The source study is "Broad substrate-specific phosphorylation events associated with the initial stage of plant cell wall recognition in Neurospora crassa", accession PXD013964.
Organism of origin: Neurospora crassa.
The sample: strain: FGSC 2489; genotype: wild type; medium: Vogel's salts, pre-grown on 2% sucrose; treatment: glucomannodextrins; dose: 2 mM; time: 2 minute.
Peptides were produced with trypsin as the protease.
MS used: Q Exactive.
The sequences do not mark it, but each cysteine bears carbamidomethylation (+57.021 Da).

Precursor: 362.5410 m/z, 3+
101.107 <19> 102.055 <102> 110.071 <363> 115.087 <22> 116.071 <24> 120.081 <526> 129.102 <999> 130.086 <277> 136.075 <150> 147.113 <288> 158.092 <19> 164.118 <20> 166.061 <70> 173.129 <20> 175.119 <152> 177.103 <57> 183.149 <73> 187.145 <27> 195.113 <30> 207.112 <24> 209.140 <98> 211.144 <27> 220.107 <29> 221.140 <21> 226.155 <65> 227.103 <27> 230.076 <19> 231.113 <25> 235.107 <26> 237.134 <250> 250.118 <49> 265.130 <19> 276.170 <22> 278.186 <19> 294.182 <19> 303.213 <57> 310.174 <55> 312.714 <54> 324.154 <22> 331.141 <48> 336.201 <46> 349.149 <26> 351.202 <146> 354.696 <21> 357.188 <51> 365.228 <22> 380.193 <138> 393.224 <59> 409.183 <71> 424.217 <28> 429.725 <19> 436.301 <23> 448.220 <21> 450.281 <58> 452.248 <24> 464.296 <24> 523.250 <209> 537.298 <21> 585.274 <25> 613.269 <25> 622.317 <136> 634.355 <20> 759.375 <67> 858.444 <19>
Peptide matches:
1. VKVHVGDGFK: very high, 99%
Molecular formula: C50H80N14O13
Calculated monoisotopic mass: 1084.6029 Da
Mass error: -1.6 ppm
Explained intensity: 71%
Bond coverage: 7 of 9
Organism: Neurospora crassa
Neutral mass: 1084.601 Da
Assigned peaks: {"K immonium": 101.107, "H immonium": 110.071, "F immonium": 120.081, "y(1)-H2O": 129.102, "y(1)-NH3": 130.086, "y(1)": 147.113, "int(VH-CO)": 209.140, "b(2)-NH3": 211.144, "int(GDG)": 230.076, "int(VH)": 237.134, "y(2)-H2O": 276.170, "y(2)": 294.182, "int(VHV)": 336.201, "y(3)": 351.202, "int(KVH)": 365.228, "y(7)++": 380.193, "int(VHVG)": 393.224, "int(HVGD)": 409.183, "y(8)++": 429.725, "a(4)": 436.301, "y(4)-H2O": 448.220, "b(4)": 464.296, "y(5)": 523.250, "y(6)": 622.317, "y(7)": 759.375, "y(8)": 858.444}